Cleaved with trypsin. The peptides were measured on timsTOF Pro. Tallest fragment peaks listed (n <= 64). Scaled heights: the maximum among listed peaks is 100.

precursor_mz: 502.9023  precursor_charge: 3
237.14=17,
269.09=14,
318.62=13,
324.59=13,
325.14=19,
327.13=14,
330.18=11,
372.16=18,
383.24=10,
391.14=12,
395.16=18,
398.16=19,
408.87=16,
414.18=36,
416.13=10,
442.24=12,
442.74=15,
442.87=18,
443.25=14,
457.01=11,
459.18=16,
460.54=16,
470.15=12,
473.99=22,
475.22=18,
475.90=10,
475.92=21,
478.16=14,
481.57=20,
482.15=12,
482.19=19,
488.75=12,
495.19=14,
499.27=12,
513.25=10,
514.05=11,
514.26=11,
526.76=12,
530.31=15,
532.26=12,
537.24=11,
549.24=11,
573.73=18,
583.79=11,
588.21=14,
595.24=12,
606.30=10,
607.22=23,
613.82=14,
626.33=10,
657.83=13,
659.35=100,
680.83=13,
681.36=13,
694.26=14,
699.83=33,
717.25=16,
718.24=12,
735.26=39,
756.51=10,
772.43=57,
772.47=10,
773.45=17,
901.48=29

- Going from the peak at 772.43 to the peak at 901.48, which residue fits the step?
  Subtraction gives 129.05, which matches the residue mass of glutamate (E) (129.04).

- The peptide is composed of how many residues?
  The peptide has 12 residues.

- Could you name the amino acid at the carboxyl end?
  Residue: lysine (K).

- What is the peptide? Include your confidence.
  M[+15.9949]DQSQEIEFHVK
Estimated confidence: 0.99
Other possibilities: -

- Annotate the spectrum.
  383.24 y3; 530.31 y4; 659.35 y5; 330.18 y5^2; 772.43 y6; 901.48 y7; 391.14 b3; 478.16 b4; 735.26 b6; 442.24 y7-H2O^2; 613.82 y10-H2O^2; 327.13 b3-CH4SO; 588.21 b5-H2O; 717.25 b6-H2O; 718.24 b6-NH3; 481.57 prec-CH4SO^3; 414.18 int(EFH); 459.18 int(DQSQ); 513.25 int(EFHV)

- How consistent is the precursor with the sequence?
  The error is +2.0 ppm, given a calculated m/z of 502.9013.

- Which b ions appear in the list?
  b3, b4 and b6.